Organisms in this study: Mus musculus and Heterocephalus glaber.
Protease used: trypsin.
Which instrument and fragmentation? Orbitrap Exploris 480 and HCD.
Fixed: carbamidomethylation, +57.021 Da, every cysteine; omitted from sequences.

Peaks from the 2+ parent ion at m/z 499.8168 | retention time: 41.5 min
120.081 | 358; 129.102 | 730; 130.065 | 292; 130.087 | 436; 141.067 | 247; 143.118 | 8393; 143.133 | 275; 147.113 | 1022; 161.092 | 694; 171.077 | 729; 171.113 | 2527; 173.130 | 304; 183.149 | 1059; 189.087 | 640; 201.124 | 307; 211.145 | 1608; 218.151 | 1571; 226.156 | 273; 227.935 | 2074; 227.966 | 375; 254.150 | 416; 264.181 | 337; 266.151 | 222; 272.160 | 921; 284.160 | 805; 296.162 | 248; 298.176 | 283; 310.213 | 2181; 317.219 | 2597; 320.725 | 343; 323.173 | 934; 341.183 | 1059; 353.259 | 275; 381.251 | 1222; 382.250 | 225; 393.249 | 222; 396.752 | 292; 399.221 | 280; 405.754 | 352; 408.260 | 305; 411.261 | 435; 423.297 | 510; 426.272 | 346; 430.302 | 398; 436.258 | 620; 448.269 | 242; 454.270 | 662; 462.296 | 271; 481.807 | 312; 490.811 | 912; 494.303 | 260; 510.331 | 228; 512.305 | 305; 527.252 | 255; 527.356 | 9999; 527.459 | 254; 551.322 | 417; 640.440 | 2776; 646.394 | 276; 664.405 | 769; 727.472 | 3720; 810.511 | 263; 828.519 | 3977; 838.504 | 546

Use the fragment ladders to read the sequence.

From precursor m/z 499.8168 and charge 2+, the neutral mass comes to 997.619 Da.

y series read C-terminus first; origin at water plus a proton (19.018):
y1 147.113: +128.095 = K
y2 218.151: +71.038 = A
y3 317.219: +99.068 = V
y4 430.302: +113.083 = L/I
y5 527.356: +97.054 = P
y6 640.440: +113.084 = L/I
y7 727.472: +87.032 = S
y8 828.519: +101.047 = T
Last y -> MH+ (whole peptide): 170.11 = a gap, perhaps A + V, or G + L/I

b ladder, read from the N-terminal end, beginning with a proton (1.007):
b2 171.113: +170.106 = a gap, perhaps A + V, or G + L/I
b3 272.160: +101.047 = T

From these steps alone: [gap 170.106]TSLPLVAK. Leu and Ile weigh the same, so both are written L.

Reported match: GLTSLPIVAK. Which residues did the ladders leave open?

170.106: GL, 170.106 by calculation
The whole peptide comes to 997.617 Da, against 997.619 measured.

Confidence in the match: 99%
Peaks accounted for: {"y1-H2O+": 129.102, "y1-NH3+": 130.087, "a2+": 143.118, "y1+": 147.113, "int. TS-CO": 161.092, "int. TS-H2O": 171.077, "b2+": 171.113, "int. LP-CO": 183.149, "int. TS": 189.087, "y2-NH3+": 201.124, "int. LP": 211.145, "y2+": 218.151, "b3-H2O+": 254.150, "y5++": 264.181, "b3+": 272.160, "int. SLP": 298.176, "int. PIV": 310.213, "y3+": 317.219, "y6++": 320.725, "b4-H2O+": 341.183, "int. PIVA": 381.251, "int. TSLP": 399.221, "y8-H2O++": 405.754, "int. SLPI": 411.261, "int. LPIV": 423.297, "y4+": 430.302, "b5-H2O+": 454.270, "y9-H2O++": 462.296, "p-H2O++": 490.811, "y5-NH3+": 510.331, "y5+": 527.356, "b6-H2O+": 551.322, "y6+": 640.440, "b7-H2O+": 664.405, "y7+": 727.472, "y8-H2O+": 810.511, "y8+": 828.519}